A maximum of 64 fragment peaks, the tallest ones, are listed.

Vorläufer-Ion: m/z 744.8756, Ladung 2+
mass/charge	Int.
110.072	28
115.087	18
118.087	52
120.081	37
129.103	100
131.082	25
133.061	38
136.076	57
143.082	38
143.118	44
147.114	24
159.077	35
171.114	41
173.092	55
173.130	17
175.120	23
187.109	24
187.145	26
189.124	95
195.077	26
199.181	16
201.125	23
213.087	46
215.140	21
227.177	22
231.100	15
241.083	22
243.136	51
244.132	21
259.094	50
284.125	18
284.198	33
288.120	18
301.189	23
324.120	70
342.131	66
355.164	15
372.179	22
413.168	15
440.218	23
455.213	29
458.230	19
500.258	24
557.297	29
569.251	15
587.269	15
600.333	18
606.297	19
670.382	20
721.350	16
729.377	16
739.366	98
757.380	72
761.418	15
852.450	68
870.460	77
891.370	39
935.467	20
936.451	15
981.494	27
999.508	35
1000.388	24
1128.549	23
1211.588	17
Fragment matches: y1 +V at 118.087, y2 +A at 189.124, b4 at 458.230, b5 +E at 587.269, b7 +GI at 757.380, b8 +I at 870.460, b9 +E at 999.508, b9++ at 500.258, b10 +E at 1128.549, y2-H2O at 171.114, b4-H2O at 440.218, b5-H2O at 569.251, b7-H2O at 739.366, b8-H2O at 852.450, b9-H2O at 981.494, b11-H2O at 1211.588, b11-H2O++ at 606.297, a2 at 173.092, a3 at 301.189, int TAA at 244.132, int GII at 284.198, int IEE at 372.179
Best candidate: EAKEEGIIEETAAV (confidence 99%)
PTMs: none
Error: +0.8 ppm
Explained intensity: 41%
Backbone bonds with an ion: 8 of 13
Observed mass: 1487.737 Da
Peptide ends: one end was not made by the enzyme
Stretches of unproven order: E1-E4, G6-I7, T11-A12

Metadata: Digestion: trypsin. Frag. method: HCD.